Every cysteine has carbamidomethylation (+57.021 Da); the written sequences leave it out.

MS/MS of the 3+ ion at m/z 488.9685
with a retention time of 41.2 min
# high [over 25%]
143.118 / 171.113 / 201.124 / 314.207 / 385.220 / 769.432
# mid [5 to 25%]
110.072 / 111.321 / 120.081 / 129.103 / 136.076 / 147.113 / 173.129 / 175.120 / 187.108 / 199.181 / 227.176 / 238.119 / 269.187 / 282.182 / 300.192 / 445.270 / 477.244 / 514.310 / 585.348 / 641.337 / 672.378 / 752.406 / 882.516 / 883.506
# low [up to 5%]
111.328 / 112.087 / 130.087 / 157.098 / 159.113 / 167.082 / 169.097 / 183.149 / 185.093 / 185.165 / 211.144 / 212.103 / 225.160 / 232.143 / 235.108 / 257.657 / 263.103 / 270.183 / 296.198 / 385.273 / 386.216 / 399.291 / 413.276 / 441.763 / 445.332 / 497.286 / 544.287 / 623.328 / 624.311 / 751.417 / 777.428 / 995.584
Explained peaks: 769.432 = y(7) | 143.118 = a(2) | 201.124 = internal-SL | 171.113 = b(2) | 314.207 = internal-SLL | 385.220 = y(7)^2 | 173.129 = internal-SL-CO | 199.181 = internal-LL-CO | 227.176 = internal-LL | 282.182 = internal-LVS-H2O | 882.516 = y(8) | 672.378 = y(6) | 514.310 = y(4) | 129.103 = y(1)-H2O | 752.406 = y(7)-NH3 | 585.348 = y(5) | 147.113 = y(1) | 187.108 = internal-VS | 300.192 = internal-LVS | 296.198 = internal-SLL-H2O | 270.183 = b(3) | 751.417 = y(7)-H2O | 167.082 = internal-PS-H2O | 413.276 = internal-LVSL | 441.763 = y(8)^2 | 157.098 = internal-PS-CO | 185.093 = internal-PS | 159.113 = internal-VS-CO | 211.144 = internal-LP | 130.087 = y(1)-NH3 | 112.087 = immonium R-NH3 | 497.286 = y(4)-NH3 | 212.103 = internal-PN | 183.149 = internal-LP-CO | 623.328 = internal-PSAPNR | 257.657 = y(4)^2 | 169.097 = internal-AP
Sequence: GLVSLLLPSAPNRK [very high]
PTMs: none | Bond coverage: 8 of 13 | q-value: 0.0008 | From protein: Poly(A) RNA polymerase, mitochondrial (MTPAP, Q9NVV4) | Protein positions: 526-539 | Species: Homo sapiens | Specificity: one end was not made by the enzyme

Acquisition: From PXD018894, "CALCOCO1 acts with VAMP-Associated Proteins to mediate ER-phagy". The sample derives from Homo sapiens. Sample details: strain: Flp-In T-REx HEK293; material: cell lysate; genotype: stable expression of EGFP-CALCOCO1; treatment: bait: EGFP-CALCOCO1; extract: GFP immunoprecipitate. Proteins were cut into peptides with trypsin. These are HCD spectra acquired on Q Exactive.